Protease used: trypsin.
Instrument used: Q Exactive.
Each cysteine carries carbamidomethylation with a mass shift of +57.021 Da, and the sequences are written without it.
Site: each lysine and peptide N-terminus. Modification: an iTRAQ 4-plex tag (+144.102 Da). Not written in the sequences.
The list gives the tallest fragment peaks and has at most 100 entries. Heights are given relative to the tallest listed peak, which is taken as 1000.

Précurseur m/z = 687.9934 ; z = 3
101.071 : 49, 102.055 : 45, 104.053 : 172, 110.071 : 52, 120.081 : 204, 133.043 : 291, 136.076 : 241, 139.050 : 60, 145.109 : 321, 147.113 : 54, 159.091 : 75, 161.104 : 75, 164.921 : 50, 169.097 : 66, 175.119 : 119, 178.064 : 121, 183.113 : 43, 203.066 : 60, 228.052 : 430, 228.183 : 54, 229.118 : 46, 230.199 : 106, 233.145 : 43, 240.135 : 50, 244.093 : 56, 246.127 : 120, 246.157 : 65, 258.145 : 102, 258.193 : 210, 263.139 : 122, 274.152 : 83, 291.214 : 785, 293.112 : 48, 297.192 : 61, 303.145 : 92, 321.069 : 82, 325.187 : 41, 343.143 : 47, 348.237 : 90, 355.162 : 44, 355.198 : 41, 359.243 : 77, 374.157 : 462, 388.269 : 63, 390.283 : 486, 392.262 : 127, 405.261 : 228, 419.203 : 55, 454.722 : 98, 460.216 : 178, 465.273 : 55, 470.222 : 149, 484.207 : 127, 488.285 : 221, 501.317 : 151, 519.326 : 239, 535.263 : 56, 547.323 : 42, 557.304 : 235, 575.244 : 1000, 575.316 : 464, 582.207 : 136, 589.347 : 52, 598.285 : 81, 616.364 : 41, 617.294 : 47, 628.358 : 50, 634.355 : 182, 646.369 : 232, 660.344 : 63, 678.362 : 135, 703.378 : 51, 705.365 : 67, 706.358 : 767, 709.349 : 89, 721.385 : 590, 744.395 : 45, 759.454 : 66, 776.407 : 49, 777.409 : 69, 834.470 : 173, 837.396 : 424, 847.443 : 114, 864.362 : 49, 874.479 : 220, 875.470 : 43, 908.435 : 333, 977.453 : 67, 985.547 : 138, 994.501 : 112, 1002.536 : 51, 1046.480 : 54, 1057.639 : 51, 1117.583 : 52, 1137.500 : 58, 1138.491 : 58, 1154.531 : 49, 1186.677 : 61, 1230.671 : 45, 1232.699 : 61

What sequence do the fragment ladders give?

Precursor record: m/z 687.9934 | charge 3+ | neutral mass 2060.958 Da.

y series, read from the C-terminus, beginning at water plus a proton (19.018):
y1 291.214: +272.196 = K(+144.10)
y2 390.283: +99.069 = V
y3 519.326: +129.043 = E
y4 634.355: +115.029 = D
y5 721.385: +87.030 = S
y6 834.470: +113.085 = L/I
y7 994.501: +160.031 = C(+57.02)
y8 1154.531: +160.030 = C(+57.02)
From: last y ion; to: whole peptide (MH+); difference: 907.43 = residues not identified by this step

b-ion ladder, read starting at the N-terminus, from a single proton (1.007):
b1 246.157: +245.150 = T with the terminal +144.10
b2 359.243: +113.086 = L/I
b3 488.285: +129.042 = E
b4 575.316: +87.031 = S
b5 706.358: +131.042 = M
b6 837.396: +131.038 = M
b7 908.435: +71.039 = A

Sequence matched: TLESMMACCLSDEVK (theoretical mass 2060.949 Da). The mass differences alone cannot distinguish L from I.

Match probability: 0.99
Ion assignments: 291.214 = y1 | 390.283 = y2 | 519.326 = y3 | 634.355 = y4 | 721.385 = y5 | 834.470 = y6 | 994.501 = y7 | 1154.531 = y8 | 246.157 = b1 | 359.243 = b2 | 488.285 = b3 | 575.316 = b4 | 706.358 = b5 | 837.396 = b6 | 908.435 = b7 | 501.317 = y3-18 | 703.378 = y5-18 | 1137.500 = y8-17 | 557.304 = b4-18 | 547.323 = a4 | 678.362 = a5 | 102.055 = imm(E) | 104.053 = imm(M) | 133.043 = imm(C(cam)) | 145.109 = whole tag